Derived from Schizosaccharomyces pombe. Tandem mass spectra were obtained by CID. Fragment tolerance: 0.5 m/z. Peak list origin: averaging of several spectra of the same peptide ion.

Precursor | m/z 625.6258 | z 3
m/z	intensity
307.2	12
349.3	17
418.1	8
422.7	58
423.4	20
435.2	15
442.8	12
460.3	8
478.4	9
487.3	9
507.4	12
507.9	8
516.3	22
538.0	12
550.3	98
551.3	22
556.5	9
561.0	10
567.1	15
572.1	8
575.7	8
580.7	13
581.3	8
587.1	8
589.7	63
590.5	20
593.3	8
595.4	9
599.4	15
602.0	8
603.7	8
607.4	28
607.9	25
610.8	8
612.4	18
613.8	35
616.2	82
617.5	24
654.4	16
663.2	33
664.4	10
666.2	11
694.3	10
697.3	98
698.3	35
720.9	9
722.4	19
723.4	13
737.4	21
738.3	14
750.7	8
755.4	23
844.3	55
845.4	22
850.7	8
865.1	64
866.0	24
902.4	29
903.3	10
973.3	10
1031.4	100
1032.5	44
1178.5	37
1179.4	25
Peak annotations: 307.2 [y2]; 349.3 [y5 2+]; 418.1 [y3-NH3]; 422.7 [y6 2+]; 435.2 [y3]; 487.3 [y7 2+]; 507.4 [b9-H2O 2+ or b5-H2O]; 516.3 [b9 2+]; 550.3 [y4]; 551.3 [y4 13C]; 561.0 [y8 2+]; 589.7 [b10 2+]; 654.4 [b6 or b11-H2O 2+]; 663.2 [b11 2+]; 697.3 [y5]; 698.3 [y5 13C]; 720.9 [b12 2+]; 755.4 [b7]; 844.3 [y6]; 845.4 [y6 13C]; 865.1 [b14 2+]; 902.4 [b8]; 903.3 [b8 13C]; 973.3 [y7]; 1031.4 [b9]; 1032.5 [b9 13C]; 1178.5 [b10]; 1179.4 [b10 13C]
Peptide call: VPINTETFEFFDQC(cam)K
Conf.: 99%
Other possibilities: -
Modifications: carbamidomethylation on C14
Species: Schizosaccharomyces pombe
Stretches of unproven order: V1-T7